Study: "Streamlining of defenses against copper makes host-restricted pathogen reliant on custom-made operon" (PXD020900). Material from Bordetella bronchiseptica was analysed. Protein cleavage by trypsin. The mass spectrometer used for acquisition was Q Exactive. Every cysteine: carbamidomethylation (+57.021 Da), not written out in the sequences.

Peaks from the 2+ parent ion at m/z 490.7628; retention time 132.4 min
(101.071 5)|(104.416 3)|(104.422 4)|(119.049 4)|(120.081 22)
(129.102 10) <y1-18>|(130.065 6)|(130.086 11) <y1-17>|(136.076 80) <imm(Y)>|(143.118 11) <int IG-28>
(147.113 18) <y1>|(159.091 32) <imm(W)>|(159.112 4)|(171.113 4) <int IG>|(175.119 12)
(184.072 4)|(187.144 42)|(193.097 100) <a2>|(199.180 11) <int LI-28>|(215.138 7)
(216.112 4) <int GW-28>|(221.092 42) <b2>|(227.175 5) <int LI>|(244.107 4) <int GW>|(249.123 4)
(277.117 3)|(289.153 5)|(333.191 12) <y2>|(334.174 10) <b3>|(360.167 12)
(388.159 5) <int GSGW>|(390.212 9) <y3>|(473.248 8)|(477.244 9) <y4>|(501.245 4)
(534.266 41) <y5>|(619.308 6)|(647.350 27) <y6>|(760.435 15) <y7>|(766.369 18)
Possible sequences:
  GYLIGSGWK 0.99
Mods: none
Elemental formula: C47H69N11O12
Share of listed intensity explained: 73%
Protein: Phosphoribosylaminoimidazole-succinocarboxamide synthase (purC, Q7WMI1)
Protein positions: 115-123
Species: Bordetella bronchiseptica
Observed mass: 979.511 Da